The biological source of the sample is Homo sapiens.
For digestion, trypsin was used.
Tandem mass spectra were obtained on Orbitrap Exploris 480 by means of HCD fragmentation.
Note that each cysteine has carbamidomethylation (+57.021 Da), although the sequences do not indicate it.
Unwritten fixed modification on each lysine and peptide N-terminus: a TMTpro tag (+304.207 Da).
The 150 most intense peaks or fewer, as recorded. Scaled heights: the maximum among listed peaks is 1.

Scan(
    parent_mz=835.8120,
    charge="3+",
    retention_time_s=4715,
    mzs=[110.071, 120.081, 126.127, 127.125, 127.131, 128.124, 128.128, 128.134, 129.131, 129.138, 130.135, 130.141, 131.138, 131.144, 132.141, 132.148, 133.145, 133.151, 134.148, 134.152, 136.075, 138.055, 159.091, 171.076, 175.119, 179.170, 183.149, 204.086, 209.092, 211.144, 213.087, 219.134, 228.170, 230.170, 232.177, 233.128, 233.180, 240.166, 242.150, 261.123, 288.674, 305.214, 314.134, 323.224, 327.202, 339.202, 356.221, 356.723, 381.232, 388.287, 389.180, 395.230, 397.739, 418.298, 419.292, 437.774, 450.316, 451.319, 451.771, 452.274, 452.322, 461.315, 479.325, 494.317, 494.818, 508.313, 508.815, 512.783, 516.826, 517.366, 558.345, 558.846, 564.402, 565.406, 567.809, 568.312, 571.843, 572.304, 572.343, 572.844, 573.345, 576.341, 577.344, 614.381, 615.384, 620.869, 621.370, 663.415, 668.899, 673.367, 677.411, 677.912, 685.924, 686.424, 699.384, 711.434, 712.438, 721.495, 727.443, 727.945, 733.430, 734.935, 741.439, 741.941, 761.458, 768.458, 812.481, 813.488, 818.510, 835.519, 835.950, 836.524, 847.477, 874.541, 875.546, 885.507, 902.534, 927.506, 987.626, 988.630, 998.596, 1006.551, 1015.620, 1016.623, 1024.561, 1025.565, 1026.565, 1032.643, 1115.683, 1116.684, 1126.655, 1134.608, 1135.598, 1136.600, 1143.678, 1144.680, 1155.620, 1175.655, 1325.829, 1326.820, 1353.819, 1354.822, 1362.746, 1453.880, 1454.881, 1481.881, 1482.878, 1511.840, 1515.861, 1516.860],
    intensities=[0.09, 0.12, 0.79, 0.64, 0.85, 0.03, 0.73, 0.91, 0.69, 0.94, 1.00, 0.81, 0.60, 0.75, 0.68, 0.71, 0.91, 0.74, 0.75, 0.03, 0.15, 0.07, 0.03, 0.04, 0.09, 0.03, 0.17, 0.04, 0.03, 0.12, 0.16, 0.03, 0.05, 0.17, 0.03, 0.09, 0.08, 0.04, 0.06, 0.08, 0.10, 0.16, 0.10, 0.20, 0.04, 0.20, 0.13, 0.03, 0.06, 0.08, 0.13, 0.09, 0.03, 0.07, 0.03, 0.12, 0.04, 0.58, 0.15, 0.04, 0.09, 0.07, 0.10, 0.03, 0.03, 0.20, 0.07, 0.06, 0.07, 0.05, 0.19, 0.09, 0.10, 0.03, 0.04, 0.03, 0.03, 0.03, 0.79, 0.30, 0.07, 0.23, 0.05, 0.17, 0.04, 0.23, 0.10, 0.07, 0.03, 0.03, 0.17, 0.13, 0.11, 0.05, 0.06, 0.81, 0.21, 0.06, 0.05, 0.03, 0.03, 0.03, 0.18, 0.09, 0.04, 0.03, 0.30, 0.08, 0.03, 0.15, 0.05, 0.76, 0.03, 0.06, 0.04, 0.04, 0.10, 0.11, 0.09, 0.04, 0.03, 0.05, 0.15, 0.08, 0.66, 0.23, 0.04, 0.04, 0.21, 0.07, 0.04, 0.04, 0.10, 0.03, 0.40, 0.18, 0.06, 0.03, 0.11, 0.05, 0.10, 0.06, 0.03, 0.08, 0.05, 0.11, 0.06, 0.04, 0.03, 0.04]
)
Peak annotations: reporter 126.127, reporter 127.125, reporter 127.131, reporter 128.124, reporter 128.128, reporter 128.134, reporter 129.131, reporter 129.138, reporter 130.135, reporter 130.141, reporter 131.138, reporter 131.144, reporter 132.141, reporter 132.148, reporter 133.145, reporter 133.151, reporter 134.148, reporter 134.152, immonium Y 136.075, int(PL-CO) 183.149, int(PL) 211.144, int(PD) 213.087, int(PY-CO) 233.128, int(LQ) 242.150, int(PY) 261.123, b2^2+ 288.674, tag ion 305.214, int(PDT) 314.134, int(NVI) 327.202, int(LQP) 339.202, y3^2+ 356.221, y3^2+ iso1 356.723, b4^2+ 395.230, y4-H2O^2+ 397.739, y1 451.319, b5^2+ 451.771, b5^2+ iso1 452.274, y1 iso1 452.322, b1 461.315, b6^2+ 508.313, b6^2+ iso1 508.815, y6^2+ 512.783, y7-H2O^2+ 567.809, y7-H2O^2+ iso1 568.312, b7^2+ 572.343, b7^2+ iso1 572.844, b7^2+ iso2 573.345, b2 576.341, b2 iso1 577.344, y2 614.381, y2 iso1 615.384, b8^2+ 620.869, b8^2+ iso1 621.370, b9-NH3^2+ 668.899, b9^2+ 677.411, b9^2+ iso1 677.912, y3 711.434, y3 iso1 712.438, b10^2+ 741.439, b10^2+ iso1 741.941, y4 812.481, y4 iso1 813.488, b12^2+ 847.477, a5 874.541, a5 iso1 875.546, b5-NH3 885.507, b5 902.534, y5 927.506, a6 987.626, a6 iso1 988.630, b6-NH3 998.596, y6-H2O 1006.551, b6 1015.620, b6 iso1 1016.623, y6 1024.561, y6 iso1 1025.565, y6 iso2 1026.565, a7 1115.683, a7 iso1 1116.684, b7-NH3 1126.655, y7-H2O 1134.608, y7-NH3 1135.598, y7-NH3 iso1 1136.600, b7 1143.678, b7 iso1 1144.680, b9 1353.819, b9 iso1 1354.822, y9 1362.746, a10 1453.880, a10 iso1 1454.881, b10 1481.881, b10 iso1 1482.878
Rank 1: RN(+0.98)NVILQPLQPDTPYK
How sure: 98%
Not ruled out: none close
PTMs: deamidation on N2; Theoretical neutral mass: 2504.4248 Da; Precursor error: -4.2 ppm; Intensity explained: 84%; Backbone bonds with an ion: 14 of 15; Protein's organism: Homo sapiens; Neutral mass: 2504.414 Da; Stretches of unproven order: N3-V4